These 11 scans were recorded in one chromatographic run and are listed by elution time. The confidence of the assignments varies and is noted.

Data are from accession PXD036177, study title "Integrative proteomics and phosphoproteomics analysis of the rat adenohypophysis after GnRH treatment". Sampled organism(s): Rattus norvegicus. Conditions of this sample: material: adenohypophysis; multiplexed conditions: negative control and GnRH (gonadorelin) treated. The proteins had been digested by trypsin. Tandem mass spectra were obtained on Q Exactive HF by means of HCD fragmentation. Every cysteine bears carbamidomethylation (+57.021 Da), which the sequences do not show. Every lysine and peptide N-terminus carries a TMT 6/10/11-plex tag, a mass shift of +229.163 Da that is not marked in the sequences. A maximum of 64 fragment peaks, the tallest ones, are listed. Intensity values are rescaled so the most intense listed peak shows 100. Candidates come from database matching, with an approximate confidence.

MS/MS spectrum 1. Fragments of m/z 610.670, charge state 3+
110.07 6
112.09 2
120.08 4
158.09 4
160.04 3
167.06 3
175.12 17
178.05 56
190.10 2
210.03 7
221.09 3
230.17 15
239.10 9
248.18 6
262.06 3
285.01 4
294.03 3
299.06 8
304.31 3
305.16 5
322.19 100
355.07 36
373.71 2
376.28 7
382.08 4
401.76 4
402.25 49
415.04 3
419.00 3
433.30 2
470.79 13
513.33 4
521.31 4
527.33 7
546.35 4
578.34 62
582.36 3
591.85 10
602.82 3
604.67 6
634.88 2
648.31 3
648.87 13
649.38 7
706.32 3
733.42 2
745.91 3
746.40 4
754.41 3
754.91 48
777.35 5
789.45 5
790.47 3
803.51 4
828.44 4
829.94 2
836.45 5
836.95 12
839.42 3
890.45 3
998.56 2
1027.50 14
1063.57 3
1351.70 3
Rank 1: TKDHLENPDFR
Probability correct: 99%
Organism: Rattus norvegicus
Measured neutral mass: 1828.988 Da
Residues the ladder does not order: T1-D3, P8-D9
What each peak is: {"immonium H": 110.07, "immonium R-NH3": 112.09, "immonium F": 120.08, "y1-NH3": 158.09, "y1": 175.12, "cleaved tag": 230.17, "y2-NH3": 305.16, "y2": 322.19, "b3^2": 402.25, "b4^2": 470.79, "b5^2": 527.33, "b6^2": 591.85, "precursor-H2O^3": 604.67, "y5": 648.31, "b7^2": 648.87, "b9-H2O^2": 745.91, "b9-NH3^2": 746.40, "b9^2": 754.91, "y6": 777.35, "b3": 803.51, "b10^2": 828.44, "y7": 890.45, "y8": 1027.50}

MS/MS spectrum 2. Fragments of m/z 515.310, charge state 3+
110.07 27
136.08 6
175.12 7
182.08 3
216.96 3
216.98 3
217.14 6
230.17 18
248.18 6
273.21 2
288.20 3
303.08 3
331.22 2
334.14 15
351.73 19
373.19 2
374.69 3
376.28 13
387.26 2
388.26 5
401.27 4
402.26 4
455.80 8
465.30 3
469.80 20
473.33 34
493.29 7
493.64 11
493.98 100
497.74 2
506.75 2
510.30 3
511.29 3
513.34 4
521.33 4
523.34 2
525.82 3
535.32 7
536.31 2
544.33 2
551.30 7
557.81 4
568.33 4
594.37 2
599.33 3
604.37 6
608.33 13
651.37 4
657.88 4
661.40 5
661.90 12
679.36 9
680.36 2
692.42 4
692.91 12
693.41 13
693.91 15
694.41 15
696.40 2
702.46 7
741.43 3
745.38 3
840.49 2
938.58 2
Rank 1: KSEM[Oxidation]AFK
Probability correct: 90%
Organism: Rattus norvegicus
Measured neutral mass: 1542.908 Da
Residues the ladder does not order: K1-E3, M4-A5
What each peak is: {"cleaved tag": 230.17, "y1": 376.28, "b3^2": 402.26, "precursor-CH4SO^3": 493.98, "b5^2": 511.29, "y2": 523.34, "y4": 741.43}

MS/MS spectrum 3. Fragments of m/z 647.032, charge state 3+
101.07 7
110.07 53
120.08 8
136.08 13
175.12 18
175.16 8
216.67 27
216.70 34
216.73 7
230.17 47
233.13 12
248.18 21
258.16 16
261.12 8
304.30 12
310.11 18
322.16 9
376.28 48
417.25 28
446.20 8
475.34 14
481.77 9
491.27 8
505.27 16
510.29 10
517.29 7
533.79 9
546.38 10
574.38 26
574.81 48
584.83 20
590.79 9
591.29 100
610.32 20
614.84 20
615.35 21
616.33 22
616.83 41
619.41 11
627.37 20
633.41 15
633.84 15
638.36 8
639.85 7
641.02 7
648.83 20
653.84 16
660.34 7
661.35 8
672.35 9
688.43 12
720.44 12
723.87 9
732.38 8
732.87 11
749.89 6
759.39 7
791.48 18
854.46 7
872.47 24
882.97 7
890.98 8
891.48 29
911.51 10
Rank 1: KMDEADASSAVK
Probability correct: 99%
Organism: Rattus norvegicus
Measured neutral mass: 1938.074 Da
Residues the ladder does not order: K1-D3
What each peak is: {"cleaved tag": 230.17, "y1": 376.28, "b3^2": 417.25, "y2": 475.34, "b4^2": 481.77, "b5^2": 517.29, "y3": 546.38, "b6^2": 574.81, "b7^2": 610.32, "y4": 633.41, "precursor-H2O^3": 641.02, "b8^2": 653.84, "y5": 720.44, "b10-H2O^2": 723.87, "b10^2": 732.87, "y6": 791.48}

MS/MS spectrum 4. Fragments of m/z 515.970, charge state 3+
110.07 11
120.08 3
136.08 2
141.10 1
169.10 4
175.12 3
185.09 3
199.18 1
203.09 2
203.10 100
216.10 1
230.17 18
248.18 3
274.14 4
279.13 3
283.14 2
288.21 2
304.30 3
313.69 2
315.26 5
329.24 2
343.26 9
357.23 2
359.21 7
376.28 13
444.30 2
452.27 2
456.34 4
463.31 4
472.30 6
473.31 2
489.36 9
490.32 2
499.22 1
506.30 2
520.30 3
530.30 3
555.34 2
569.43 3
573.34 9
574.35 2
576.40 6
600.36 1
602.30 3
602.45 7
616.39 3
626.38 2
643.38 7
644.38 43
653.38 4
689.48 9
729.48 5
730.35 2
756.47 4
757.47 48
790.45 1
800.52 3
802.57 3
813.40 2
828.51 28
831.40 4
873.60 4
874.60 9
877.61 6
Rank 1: WNLIHYNK
Probability correct: 90%
Measured neutral mass: 1544.888 Da
Residues the ladder does not order: W1-N2
What each peak is: {"immonium H": 110.07, "immonium Y": 136.08, "cleaved tag": 230.17, "y1": 376.28, "y5^2": 452.27, "y2": 490.32, "b2": 530.30, "b3": 643.38, "y3": 653.38, "b4": 756.47, "y4": 790.45}

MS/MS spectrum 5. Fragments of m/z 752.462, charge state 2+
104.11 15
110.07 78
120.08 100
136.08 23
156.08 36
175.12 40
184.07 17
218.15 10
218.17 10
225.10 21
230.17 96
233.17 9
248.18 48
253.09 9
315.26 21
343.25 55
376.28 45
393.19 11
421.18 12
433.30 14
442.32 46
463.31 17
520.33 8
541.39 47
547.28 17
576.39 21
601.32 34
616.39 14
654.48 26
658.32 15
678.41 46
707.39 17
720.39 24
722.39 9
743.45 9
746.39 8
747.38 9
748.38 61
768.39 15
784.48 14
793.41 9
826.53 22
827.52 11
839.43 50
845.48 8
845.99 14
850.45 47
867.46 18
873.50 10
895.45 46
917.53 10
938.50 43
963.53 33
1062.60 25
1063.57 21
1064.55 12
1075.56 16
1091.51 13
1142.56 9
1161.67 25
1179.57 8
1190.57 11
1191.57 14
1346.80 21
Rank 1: IVVLGDGTSGK
Probability correct: 99%
Organism: Rattus norvegicus
Measured neutral mass: 1502.909 Da
Residues the ladder does not order: G5-T8
What each peak is: {"cleaved tag": 230.17, "a1": 315.26, "b1": 343.25, "y1": 376.28, "y2": 433.30, "b2": 442.32, "y3": 520.33, "b3": 541.39, "b4": 654.48, "precursor-H2O^2": 743.45, "y7": 850.45, "y8": 963.53, "y9": 1062.60, "y10": 1161.67}

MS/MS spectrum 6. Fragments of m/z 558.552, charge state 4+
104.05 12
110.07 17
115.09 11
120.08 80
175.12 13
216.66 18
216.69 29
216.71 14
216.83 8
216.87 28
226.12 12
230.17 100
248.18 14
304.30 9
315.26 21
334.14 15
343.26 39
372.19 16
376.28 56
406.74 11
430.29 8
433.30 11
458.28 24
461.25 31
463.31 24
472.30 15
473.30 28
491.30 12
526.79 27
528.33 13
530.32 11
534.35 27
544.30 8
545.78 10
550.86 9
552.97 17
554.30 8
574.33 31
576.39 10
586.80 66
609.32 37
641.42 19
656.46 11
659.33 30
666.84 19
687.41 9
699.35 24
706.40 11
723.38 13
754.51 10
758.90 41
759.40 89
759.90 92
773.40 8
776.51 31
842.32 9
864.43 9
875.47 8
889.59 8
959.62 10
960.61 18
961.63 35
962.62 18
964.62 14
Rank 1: RPTEICADPQFIIGGATR
Probability correct: 90%
Organism: Rattus norvegicus
Measured neutral mass: 2230.179 Da
Residues the ladder does not order: R1-E4, I5-D8, P9-Q10, G14-T17
What each peak is: {"immonium F": 120.08, "y1": 175.12, "cleaved tag": 230.17, "y5": 461.25, "precursor-NH3^4": 554.30, "y6": 574.33, "b8^2": 586.80, "y7": 687.41, "b10^2": 699.35, "y14^2": 759.90}

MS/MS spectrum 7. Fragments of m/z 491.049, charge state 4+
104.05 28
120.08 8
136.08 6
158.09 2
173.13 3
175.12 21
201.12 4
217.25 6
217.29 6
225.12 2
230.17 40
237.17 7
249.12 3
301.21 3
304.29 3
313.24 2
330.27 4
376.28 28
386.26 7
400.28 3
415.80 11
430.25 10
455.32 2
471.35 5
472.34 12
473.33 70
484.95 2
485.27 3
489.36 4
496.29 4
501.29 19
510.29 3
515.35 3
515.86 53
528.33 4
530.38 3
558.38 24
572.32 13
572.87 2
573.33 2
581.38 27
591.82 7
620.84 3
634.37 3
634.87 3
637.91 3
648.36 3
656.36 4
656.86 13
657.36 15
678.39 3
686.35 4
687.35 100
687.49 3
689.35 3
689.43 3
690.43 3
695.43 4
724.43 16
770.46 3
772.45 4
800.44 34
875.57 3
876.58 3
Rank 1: AEAADLMSLKPK
Probability correct: 99%
Measured neutral mass: 1960.167 Da
Residues the ladder does not order: none
What each peak is: {"immonium M": 104.05, "int(SL-CO)": 173.13, "int(SL)": 201.12, "cleaved tag": 230.17, "y2^2": 237.17, "b1": 301.21, "y1": 376.28, "y3^2": 415.80, "b2": 430.25, "y2-H2O": 455.32, "int(LK)": 471.35, "y4^2": 472.34, "y2": 473.33, "b3": 501.29, "y5^2": 515.86, "int(SLK)": 558.38, "b4": 572.32, "y6^2": 581.38, "y7^2": 637.91, "b5": 687.35, "y8^2": 695.43, "a6": 772.45, "b6": 800.44}

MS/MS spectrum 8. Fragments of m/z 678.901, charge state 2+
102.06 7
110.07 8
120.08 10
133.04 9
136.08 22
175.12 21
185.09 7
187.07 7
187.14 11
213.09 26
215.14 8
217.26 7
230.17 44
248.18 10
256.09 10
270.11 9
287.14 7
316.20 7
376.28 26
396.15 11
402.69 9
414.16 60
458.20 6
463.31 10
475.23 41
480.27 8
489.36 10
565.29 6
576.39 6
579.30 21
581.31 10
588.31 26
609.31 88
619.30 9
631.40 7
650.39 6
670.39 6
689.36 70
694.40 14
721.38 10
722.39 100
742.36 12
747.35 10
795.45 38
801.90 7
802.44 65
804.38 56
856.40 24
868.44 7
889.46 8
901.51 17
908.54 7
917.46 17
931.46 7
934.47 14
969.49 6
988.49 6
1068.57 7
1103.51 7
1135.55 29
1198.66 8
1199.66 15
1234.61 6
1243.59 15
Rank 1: NTFEFLK
Probability correct: 70%
Competing matches: EFQSFLK (20%)
Measured neutral mass: 1355.787 Da
What each peak is, assuming the first: {"immonium E": 102.06, "immonium F": 120.08, "cleaved tag": 230.17, "y1": 376.28, "y2": 489.36, "precursor-NH3^2": 670.39, "b4": 721.38, "b5": 868.44}

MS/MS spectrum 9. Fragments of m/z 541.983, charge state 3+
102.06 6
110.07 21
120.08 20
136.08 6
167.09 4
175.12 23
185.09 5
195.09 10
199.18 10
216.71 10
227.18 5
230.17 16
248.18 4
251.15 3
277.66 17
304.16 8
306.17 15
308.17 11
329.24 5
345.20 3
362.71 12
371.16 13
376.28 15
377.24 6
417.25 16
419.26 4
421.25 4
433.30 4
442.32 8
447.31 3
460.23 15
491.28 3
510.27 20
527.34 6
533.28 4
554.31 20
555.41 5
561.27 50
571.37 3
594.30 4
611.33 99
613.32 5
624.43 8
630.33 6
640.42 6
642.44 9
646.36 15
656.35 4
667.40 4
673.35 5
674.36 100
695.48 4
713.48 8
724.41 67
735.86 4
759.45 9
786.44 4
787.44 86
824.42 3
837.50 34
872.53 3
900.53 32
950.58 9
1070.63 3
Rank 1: DDTLLLIGHLER
Probability correct: 99%
Organism: Rattus norvegicus
Measured neutral mass: 1622.927 Da
Residues the ladder does not order: none
What each peak is: {"immonium E": 102.06, "immonium H": 110.07, "int(GH-CO)": 167.09, "y1": 175.12, "int(GH)": 195.09, "int(LL-CO)": 199.18, "int(LL)": 227.18, "cleaved tag": 230.17, "int(HL)": 251.15, "y4^2": 277.66, "y2": 304.16, "y5^2": 306.17, "int(IGH)": 308.17, "b1": 345.20, "y6^2": 362.71, "y3": 417.25, "y7^2": 419.26, "int(LIGH)": 421.25, "b2": 460.23, "a3": 533.28, "y4": 554.31, "b3": 561.27, "y5-NH3": 594.30, "y5": 611.33, "a4": 646.36, "b4-H2O": 656.35, "b4": 674.36, "y6": 724.41, "a5": 759.45, "b5": 787.44, "y7": 837.50, "a6": 872.53, "b6": 900.53, "y8": 950.58, "b8": 1070.63}

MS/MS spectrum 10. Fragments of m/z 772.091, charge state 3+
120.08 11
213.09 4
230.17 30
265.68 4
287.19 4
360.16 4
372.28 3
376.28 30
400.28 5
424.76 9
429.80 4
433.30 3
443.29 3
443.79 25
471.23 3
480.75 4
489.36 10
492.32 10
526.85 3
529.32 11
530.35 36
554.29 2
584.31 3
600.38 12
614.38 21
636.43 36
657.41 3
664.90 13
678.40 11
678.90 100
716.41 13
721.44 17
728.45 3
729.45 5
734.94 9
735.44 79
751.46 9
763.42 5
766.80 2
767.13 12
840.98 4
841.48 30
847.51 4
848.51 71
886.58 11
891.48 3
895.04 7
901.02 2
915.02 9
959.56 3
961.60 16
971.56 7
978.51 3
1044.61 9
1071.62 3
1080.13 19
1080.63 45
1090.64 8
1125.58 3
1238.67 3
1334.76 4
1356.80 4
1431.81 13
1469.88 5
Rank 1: EYLQQSFIDFGNIPGK
Probability correct: 90%
Organism: Rattus norvegicus
Measured neutral mass: 2313.251 Da
Residues the ladder does not order: E1-Q4, I8-I13
What each peak is: {"immonium F": 120.08, "cleaved tag": 230.17, "y3^2": 265.68, "y1": 376.28, "y2": 433.30, "y3": 530.35, "b4": 763.42, "b5": 891.48, "b6": 978.51, "b7": 1125.58}

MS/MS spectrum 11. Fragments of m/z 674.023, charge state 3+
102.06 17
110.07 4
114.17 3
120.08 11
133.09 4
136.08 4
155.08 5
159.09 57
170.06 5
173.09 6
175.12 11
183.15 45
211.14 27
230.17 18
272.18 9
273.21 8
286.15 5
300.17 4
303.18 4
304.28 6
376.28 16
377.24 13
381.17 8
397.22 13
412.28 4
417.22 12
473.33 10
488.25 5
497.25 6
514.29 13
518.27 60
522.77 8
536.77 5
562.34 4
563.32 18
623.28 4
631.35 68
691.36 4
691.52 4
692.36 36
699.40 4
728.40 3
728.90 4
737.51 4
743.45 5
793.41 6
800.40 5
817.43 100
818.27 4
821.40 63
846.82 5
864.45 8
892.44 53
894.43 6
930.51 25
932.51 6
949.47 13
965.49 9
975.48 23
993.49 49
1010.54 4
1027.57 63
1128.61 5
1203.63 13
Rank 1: FWEEATPLWITNQR
Probability correct: 99%
Organism: Rattus norvegicus
Measured neutral mass: 2019.047 Da
Residues the ladder does not order: none
What each peak is: {"immonium E": 102.06, "immonium F": 120.08, "int(AT-H2O)": 155.08, "immonium W": 159.09, "int(AT)": 173.09, "y1": 175.12, "int(PL-CO)": 183.15, "int(PL)": 211.14, "cleaved tag": 230.17, "int(LW-CO)": 272.18, "y2-NH3": 286.15, "int(LW)": 300.17, "y2": 303.18, "b1": 377.24, "int(PLW)": 397.22, "y3": 417.22, "y8^2": 514.29, "y4": 518.27, "b2": 563.32, "y5": 631.35, "b3": 692.36, "a4": 793.41, "y6-NH3": 800.40, "y6": 817.43, "b4": 821.40, "a5": 864.45, "b5": 892.44, "y7": 930.51, "a6": 965.49, "b6-H2O": 975.48, "b6": 993.49, "y8-NH3": 1010.54, "y8": 1027.57, "y9": 1128.61, "b8": 1203.63}